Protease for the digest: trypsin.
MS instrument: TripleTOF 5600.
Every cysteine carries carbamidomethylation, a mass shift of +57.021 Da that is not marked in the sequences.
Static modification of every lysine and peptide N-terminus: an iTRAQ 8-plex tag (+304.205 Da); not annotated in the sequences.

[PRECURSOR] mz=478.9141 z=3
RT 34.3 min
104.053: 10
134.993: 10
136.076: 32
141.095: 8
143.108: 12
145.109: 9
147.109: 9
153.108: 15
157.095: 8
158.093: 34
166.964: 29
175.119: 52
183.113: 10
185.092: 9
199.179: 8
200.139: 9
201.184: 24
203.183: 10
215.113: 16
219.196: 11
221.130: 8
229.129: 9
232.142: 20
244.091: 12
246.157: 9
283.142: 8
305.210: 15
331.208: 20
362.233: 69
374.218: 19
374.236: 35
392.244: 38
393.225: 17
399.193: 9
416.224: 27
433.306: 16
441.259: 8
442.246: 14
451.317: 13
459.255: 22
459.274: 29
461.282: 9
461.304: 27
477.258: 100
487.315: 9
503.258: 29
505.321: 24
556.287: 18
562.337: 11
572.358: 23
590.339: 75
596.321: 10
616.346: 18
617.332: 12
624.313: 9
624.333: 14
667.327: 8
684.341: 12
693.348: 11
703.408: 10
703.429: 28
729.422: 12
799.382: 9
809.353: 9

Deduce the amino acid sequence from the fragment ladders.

The neutral mass calculated from the precursor m/z 478.9141 and charge 3+ is 1433.720 Da.

y series, C-terminal residue first, counted from water plus a proton (19.018):
y1 175.119: +156.101 = R
y2 246.157: +71.038 = A
y3 393.225: +147.068 = F
y4 556.287: +163.062 = Y
y5 684.341: +128.054 = Q
y6 799.382: +115.041 = D
Whole peptide (MH+) minus the last y ion: 635.35 = residues not identified by this step

b series (read from the N-terminus; start 1.007, a proton):
b1 392.244: +391.237 = S with the terminal +304.21
b2 505.321: +113.077 = L/I

Given the precursor mass, the b ion at 505.321 and the y ion at 799.382 break bonds that are 131.03 apart: M

The peptide that matches is SLMDQYFAR, with a calculated mass of 1433.728 Da. The ladders do not distinguish L from I.

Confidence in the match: very strong
Annotation:
104.05	immonium M
136.08	immonium Y
158.09	y1-NH3
175.12	y1
229.13	y2-NH3
246.16	y2
305.21	cleaved tag
392.24	b1
393.23	y3
487.32	b2-H2O
505.32	b2
556.29	y4
667.33	y5-NH3
684.34	y5
799.38	y6